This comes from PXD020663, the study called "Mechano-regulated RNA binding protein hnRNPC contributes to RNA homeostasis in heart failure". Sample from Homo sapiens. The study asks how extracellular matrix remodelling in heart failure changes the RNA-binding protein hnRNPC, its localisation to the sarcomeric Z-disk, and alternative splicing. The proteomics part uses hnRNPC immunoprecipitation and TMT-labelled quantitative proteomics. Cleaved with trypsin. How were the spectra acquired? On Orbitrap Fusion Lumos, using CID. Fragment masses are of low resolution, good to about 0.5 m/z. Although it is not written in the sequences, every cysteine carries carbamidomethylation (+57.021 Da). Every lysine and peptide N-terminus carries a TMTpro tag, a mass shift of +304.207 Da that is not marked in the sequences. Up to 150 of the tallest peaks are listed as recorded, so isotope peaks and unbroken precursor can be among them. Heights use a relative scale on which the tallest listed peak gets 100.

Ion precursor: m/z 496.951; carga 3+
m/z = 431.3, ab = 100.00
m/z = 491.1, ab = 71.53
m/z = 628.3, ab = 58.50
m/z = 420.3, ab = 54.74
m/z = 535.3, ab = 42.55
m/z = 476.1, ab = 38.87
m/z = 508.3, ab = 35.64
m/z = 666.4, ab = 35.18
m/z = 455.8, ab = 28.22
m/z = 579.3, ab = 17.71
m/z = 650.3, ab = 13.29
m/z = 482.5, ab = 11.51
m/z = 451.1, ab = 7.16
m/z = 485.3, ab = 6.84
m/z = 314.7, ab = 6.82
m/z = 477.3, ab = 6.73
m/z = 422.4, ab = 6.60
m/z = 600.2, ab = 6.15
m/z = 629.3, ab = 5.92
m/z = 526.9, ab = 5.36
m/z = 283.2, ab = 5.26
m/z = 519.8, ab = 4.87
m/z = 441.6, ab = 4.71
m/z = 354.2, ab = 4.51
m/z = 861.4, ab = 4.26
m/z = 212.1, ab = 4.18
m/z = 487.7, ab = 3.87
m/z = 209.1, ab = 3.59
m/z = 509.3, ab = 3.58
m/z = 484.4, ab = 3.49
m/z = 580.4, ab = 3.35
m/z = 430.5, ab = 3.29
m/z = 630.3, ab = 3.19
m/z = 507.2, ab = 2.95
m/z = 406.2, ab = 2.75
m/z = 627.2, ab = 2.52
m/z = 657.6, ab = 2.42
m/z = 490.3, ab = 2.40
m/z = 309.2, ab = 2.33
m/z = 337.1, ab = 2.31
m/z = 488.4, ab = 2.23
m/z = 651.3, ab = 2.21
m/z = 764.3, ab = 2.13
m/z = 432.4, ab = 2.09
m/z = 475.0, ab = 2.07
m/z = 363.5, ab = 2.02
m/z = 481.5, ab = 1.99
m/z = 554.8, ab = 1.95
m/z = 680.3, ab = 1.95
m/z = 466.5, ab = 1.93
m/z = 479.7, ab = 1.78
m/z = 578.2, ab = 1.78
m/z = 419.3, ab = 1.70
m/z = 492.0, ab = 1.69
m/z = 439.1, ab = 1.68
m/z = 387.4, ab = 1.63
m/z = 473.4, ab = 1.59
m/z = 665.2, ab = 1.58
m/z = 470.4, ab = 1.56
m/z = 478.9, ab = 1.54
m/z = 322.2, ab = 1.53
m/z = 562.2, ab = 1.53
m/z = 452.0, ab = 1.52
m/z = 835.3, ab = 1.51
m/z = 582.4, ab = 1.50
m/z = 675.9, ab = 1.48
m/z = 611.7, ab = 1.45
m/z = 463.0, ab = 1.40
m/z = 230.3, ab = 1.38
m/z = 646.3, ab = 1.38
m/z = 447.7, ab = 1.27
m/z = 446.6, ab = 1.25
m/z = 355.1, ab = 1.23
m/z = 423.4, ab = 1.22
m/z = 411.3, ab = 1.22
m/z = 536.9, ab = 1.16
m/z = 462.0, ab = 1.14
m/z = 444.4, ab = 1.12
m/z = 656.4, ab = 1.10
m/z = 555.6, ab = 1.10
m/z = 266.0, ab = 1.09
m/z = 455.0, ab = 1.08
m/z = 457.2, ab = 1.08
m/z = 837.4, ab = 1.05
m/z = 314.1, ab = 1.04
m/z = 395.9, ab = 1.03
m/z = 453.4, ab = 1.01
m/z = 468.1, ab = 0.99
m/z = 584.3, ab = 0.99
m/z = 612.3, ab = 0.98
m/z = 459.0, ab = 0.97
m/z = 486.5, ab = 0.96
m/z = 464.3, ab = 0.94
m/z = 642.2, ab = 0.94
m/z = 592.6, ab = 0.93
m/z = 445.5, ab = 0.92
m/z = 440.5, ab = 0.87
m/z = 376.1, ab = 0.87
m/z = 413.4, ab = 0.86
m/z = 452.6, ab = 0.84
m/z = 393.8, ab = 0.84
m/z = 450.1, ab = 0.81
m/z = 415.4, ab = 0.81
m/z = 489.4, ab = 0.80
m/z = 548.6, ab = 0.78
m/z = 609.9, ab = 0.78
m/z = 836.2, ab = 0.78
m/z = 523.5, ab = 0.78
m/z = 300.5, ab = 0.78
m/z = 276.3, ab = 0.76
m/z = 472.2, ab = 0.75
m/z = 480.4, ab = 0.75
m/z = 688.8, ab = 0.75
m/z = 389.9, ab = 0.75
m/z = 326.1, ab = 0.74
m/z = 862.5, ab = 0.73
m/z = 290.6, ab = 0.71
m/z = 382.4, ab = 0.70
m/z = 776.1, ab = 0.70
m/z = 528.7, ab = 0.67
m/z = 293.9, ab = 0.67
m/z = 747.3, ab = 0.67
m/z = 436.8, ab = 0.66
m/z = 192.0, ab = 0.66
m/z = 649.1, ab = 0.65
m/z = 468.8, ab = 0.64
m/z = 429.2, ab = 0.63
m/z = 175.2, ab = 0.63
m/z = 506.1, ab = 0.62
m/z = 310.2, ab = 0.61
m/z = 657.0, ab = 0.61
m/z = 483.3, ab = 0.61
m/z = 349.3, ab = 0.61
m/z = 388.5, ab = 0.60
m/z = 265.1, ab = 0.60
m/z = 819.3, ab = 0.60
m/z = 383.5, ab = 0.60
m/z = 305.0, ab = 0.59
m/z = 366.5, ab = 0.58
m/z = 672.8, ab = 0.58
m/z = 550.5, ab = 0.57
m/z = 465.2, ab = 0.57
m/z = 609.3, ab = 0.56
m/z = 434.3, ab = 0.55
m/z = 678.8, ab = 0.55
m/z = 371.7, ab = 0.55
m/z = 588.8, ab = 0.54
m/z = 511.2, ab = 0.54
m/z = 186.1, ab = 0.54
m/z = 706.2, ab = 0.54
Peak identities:
  431.3 y6^2+
  628.3 b3
  420.3 b5^2+
  535.3 y8^2+
  508.3 y2
  455.8 b6^2+
  579.3 y3
  650.3 y4
  482.5 b7-H2O^2+
  600.2 a3
  629.3 b3 isotope
  519.8 b8^2+
  861.4 y6
  509.3 y2 isotope
  580.4 y3 isotope
  651.3 y4 isotope
  764.3 y5
  862.5 y6 isotope
Top hit: DAHPNAAGK, probability 0.99
Modifications: only the fixed ones; Formula: C52[13C]14H107N15[15N]4O19; Intensity explained: 53%; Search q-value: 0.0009; Protein match: Ankyrin-1 (ANK1, P16157); Position in protein: 559-567; Order taken from the database: A2-H3